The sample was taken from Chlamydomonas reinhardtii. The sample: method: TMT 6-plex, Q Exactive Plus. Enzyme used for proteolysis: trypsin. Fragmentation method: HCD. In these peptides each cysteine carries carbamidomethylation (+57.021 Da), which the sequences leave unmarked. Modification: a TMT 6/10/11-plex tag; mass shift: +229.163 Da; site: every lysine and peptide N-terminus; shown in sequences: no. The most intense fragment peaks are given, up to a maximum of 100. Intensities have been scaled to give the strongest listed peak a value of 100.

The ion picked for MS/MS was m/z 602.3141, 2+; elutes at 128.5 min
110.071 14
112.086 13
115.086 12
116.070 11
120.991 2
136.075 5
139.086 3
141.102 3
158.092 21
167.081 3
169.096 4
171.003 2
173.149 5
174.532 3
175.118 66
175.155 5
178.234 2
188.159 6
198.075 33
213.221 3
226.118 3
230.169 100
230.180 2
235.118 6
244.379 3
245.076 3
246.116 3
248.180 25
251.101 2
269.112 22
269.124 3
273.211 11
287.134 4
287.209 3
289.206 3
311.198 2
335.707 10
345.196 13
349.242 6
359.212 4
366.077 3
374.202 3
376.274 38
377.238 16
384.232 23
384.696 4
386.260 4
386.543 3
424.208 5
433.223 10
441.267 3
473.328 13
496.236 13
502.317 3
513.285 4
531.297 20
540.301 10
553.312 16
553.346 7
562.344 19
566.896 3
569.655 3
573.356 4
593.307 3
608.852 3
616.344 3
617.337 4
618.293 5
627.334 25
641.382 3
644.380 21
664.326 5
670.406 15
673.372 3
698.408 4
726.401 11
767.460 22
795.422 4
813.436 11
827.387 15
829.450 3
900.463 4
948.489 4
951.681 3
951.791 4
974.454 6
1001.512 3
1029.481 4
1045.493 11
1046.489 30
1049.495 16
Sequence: FYSVSSER (0.99)
Elemental formula: C51[13C]4H83N12[15N]O17
Explained intensity: 35%
Cleavages seen: 7 of 7
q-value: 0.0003
Observed mass: 1202.614 Da
Fragment annotation: 175.118 -> y_1 | 664.326 -> y_6 | 827.387 -> y_7 | 377.238 -> b_1 | 540.301 -> b_2 | 627.334 -> b_3 | 726.401 -> b_4 | 813.436 -> b_5 | 900.463 -> b_6 | 158.092 -> y_1-NH3 | 287.134 -> y_2-NH3 | 795.422 -> b_5-H2O | 349.242 -> a_1 | 698.408 -> a_4 | 593.307 -> prec-H2O(2+) | 112.086 -> Imm-R-NH3 | 136.075 -> Imm-Y | 230.169 -> cleaved tag